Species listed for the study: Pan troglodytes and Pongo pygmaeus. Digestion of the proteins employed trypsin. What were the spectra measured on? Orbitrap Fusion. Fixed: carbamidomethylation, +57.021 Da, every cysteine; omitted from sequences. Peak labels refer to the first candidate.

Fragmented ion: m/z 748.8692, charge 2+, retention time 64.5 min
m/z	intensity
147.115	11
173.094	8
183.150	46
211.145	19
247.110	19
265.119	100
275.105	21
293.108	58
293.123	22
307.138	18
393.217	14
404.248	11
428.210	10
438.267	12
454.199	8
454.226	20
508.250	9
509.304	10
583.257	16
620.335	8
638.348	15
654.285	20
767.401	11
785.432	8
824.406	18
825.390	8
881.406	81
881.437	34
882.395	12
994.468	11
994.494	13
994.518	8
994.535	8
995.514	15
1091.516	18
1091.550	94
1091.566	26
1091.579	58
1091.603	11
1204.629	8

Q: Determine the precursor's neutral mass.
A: With 1.00728 as the proton mass, (m/z − 1.00728) × 2 = 1495.724 Da.

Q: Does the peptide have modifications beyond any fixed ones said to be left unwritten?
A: No, nothing to report.

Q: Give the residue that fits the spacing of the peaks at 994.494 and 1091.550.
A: The separation is 97.056, consistent with proline (P) at residue mass 97.053.

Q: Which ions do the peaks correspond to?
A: y1 147.12 | y2 307.14 | y4 583.26 | y5 654.29 | y7 824.41 | y8 881.41 | y9 994.49 | y10 1091.55 | y11 1204.63 | b2 293.11 | b2-H2O 275.11 | a2 265.12 | int. PIGGL 438.27 | int. PIGGLA 509.30

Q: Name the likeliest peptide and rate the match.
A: EYLPIGGLAEFCK
Certainty: secure

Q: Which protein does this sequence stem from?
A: Aspartate aminotransferase (GOT2, H2QB89, Pan troglodytes), residues 95 to 107.